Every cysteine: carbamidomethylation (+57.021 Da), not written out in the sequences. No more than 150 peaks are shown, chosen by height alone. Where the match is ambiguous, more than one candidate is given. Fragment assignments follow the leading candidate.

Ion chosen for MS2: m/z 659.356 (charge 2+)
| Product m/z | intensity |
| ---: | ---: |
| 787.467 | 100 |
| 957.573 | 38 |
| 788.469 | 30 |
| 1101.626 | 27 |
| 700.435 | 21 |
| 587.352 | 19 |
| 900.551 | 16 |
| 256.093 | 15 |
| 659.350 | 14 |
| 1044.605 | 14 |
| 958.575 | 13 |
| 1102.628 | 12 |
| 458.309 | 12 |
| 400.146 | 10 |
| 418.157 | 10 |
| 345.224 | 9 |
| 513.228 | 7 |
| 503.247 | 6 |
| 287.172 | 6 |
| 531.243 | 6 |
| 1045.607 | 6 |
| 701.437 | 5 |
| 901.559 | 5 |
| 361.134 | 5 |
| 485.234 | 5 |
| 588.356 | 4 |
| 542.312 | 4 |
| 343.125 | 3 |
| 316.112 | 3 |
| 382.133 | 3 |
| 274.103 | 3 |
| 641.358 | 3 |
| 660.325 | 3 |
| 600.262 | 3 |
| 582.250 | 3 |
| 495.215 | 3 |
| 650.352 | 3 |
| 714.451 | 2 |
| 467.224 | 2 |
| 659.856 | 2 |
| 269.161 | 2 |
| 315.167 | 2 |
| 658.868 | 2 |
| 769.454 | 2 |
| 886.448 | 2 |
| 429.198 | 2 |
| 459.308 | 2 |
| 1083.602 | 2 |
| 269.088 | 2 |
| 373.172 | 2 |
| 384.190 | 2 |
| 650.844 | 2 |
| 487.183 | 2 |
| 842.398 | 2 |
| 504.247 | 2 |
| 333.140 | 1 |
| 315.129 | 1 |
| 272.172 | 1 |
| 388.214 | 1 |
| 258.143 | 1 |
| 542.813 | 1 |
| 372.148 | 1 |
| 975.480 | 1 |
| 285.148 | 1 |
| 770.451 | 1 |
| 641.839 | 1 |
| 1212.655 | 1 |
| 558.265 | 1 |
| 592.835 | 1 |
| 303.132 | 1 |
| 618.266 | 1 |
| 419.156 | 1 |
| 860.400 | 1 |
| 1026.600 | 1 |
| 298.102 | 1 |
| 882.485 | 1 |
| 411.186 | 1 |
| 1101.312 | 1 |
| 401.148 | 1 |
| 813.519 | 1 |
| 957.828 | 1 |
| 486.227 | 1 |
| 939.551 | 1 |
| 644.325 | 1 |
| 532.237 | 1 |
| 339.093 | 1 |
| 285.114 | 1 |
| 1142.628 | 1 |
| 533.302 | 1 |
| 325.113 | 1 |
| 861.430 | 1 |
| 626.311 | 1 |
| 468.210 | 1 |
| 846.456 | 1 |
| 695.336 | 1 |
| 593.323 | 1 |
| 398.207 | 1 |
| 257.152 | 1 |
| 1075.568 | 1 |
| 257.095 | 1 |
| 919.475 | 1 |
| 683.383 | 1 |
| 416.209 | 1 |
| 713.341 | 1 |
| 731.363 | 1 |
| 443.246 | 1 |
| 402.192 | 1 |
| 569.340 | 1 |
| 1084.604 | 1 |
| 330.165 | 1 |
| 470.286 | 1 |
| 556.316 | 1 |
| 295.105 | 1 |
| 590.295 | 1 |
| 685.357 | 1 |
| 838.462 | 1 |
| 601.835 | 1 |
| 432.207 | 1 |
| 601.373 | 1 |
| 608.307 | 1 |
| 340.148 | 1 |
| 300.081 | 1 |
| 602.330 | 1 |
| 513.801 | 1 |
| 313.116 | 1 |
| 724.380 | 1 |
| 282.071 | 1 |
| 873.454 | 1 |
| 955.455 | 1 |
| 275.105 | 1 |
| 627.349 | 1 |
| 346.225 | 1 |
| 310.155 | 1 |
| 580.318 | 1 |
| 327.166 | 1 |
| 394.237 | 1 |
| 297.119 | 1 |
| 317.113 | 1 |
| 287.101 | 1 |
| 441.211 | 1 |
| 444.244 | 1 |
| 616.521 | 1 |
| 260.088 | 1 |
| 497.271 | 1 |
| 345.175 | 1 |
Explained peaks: 345.224 = y3, 458.309 = y4, 587.352 = y5, 700.435 = y6, 787.467 = y7, 394.237 = y7++, 900.551 = y8, 957.573 = y9, 1044.605 = y10, 1101.626 = y11, 601.835 = y12++, 274.103 = b3, 361.134 = b4, 418.157 = b5, 531.243 = b6, 731.363 = b8, 860.400 = b9, 569.340 = y5-H2O, 769.454 = y7-H2O, 470.286 = y9-H2O++, 1026.600 = y10-H2O, 513.801 = y10-H2O++, 542.312 = y11-H2O++, 592.835 = y12-H2O++, 593.323 = y12-NH3++, 256.093 = b3-H2O, 343.125 = b4-H2O, 400.146 = b5-H2O, 513.228 = b6-H2O, 600.262 = b7-H2O, 713.341 = b8-H2O, 333.140 = a4, 503.247 = a6, 650.352 = p-H2O++, 650.844 = p-NH3++, 659.350 = p++, 258.143 = SGI internal, 303.132 = TGSG internal, 315.167 = GSGI internal, 330.165 = SLE internal, 345.175 = SGIS internal, 257.095 = b3-H2O 13C, 275.105 = b3 13C, 346.225 = y3 13C, 401.148 = b5-H2O 13C, 459.308 = y4 13C, 504.247 = a6 13C, 542.813 = y11-H2O++ 13C, 588.356 = y5 13C, 659.856 = p++ 13C, 701.437 = y6 13C, 770.451 = y7-H2O 13C, 788.469 = y7 13C, 901.559 = y8 13C, 958.575 = y9 13C, 1045.607 = y10 13C, 1102.628 = y11 13C
First choice: DTGSGISLELLGR
Chance of being right: 0.99
Formula: C55H96N16O21; Calculated mass: 1316.6936 Da; Share of listed intensity explained: 80%; Bonds covered: 10 of 12; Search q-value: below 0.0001; Protein: histidine kinase (mokA, Q9AJP5); Position in protein: 968-980; Measured neutral mass: 1316.697 Da; Residues the ladder does not order: L11-R13

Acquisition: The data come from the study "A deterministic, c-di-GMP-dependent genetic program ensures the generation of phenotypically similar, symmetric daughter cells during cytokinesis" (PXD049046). The sample is from Myxococcus xanthus. The study asks how the diguanylate cyclase DmxA is recruited to the cell division site in Myxococcus xanthus and how its cytokinesis-timed c-di-GMP burst yields phenotypically similar daughter cells. Proximity labelling with miniTurbo-tagged baits (DmxA, FtsK) versus an sfGFP-miniTurbo control was used in cephalexin-treated cells to find divisome partners. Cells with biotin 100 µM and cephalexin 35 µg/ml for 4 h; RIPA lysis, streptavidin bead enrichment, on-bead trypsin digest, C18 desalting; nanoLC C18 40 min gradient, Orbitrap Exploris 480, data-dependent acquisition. Sample details: material: cells; treatment: biotin 100 µM and cephalexin 35 µg/ml; time: 4 h; medium: 1% CTT liquid medium; extract: streptavidin enrichment of biotinylated proteins, on-bead tryptic digest. The protease here was trypsin. Instrument = Orbitrap Exploris 480; fragmentation = HCD.